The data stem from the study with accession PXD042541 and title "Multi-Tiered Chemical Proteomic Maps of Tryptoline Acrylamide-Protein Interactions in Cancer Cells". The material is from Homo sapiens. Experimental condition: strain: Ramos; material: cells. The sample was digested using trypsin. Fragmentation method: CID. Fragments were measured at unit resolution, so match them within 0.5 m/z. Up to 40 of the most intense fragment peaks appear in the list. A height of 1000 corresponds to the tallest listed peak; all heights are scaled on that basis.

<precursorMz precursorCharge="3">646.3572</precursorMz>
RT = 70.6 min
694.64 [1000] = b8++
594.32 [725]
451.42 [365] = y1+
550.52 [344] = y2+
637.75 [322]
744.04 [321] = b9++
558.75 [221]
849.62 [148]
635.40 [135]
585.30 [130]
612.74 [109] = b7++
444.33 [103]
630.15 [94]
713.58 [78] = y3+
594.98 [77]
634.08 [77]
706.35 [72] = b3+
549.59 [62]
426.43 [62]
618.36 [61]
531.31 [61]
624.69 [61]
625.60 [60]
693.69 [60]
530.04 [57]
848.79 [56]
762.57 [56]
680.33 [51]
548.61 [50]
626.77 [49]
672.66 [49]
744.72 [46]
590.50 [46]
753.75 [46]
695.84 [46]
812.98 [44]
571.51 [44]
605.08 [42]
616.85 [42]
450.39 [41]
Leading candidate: (tmtpro)-QLC(cam)FQDQYVK(tmtpro) (confidence 90%)
Modified residues: a TMTpro tag on the N-terminus, carbamidomethylation on C3 and a TMTpro tag on K10
Elemental formula: C75[13C]14H139N17[15N]4O24S
Precursor error: +6.4 ppm
Backbone bonds with an ion: 4 of 9
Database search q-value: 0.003
Organism: Homo sapiens
Precursor neutral mass: 1936.050 Da
Residues whose order the peaks leave open: Q1-C3, F4-Q7